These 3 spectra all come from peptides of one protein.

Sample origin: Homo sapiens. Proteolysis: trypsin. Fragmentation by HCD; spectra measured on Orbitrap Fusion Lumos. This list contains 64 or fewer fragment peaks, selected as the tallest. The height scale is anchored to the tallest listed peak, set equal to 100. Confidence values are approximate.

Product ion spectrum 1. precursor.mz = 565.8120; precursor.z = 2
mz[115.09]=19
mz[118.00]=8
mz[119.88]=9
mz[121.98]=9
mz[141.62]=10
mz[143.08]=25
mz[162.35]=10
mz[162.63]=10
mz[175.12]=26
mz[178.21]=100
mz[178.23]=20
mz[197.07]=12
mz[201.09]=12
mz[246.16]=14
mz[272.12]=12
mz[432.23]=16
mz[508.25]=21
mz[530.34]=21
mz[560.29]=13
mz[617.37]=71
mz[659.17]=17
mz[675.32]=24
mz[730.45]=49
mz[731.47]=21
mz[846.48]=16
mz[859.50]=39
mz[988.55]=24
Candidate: AAEELSK[GG]LR
Match confidence: 0.99
Fragment assignments: a2+ = 115.09 | b2+ = 143.08 | y1+ = 175.12 | internal AE = 201.09 | b3+ = 272.12 | y3+ = 530.34 | y4+ = 617.37 | y5+ = 730.45 | y6+ = 859.50 | y7+ = 988.55

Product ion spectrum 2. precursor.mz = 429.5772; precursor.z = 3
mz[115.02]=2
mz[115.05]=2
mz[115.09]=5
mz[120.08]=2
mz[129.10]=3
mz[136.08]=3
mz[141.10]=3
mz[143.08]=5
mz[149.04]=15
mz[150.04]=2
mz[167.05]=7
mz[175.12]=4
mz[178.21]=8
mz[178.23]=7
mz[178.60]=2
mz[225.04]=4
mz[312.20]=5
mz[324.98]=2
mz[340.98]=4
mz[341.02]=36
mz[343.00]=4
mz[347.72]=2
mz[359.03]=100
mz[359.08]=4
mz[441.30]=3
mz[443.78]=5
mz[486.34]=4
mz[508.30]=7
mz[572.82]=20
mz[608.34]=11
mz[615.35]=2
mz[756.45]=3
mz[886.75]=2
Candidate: AAEELSK[GG]LRR
Match confidence: 0.99
Fragment assignments: a2+ = 115.09 | b2+ = 143.08 | y1+ = 175.12 | y6++ = 443.78 | y7++ = 508.30 | y8++ = 572.82 | y9++ = 608.34 | y5-NH3+ = 756.45

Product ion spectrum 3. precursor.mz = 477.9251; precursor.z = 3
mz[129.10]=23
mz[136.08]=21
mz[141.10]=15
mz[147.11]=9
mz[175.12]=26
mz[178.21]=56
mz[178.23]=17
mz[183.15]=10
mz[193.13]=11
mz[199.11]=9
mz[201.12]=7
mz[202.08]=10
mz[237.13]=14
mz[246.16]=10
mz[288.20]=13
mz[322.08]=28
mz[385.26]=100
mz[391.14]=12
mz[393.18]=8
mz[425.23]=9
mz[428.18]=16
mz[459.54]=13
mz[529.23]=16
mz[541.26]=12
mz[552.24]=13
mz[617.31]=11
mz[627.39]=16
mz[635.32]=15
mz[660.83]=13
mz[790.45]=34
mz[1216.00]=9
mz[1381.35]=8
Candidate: TPSNELYK[GG]PLR
Match confidence: 0.99
Fragment assignments: Y immonium = 136.08 | y1+ = 175.12 | y3++ = 193.13 | b2+ = 199.11 | internal SN = 202.08 | y2+ = 288.20 | y3+ = 385.26 | b5+ = 529.23 | internal PSNEL = 541.26 | y4+ = 627.39 | y5+ = 790.45

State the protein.
Programmed cell death 6-interacting protein (PDCD6IP, Q8WUM4).

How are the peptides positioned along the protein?
AAEELSKLR (42-50), AAEELSKLRR (42-51), TPSNELYKPLR (479-489).

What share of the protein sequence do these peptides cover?
21 of 868 residues; coverage 2%.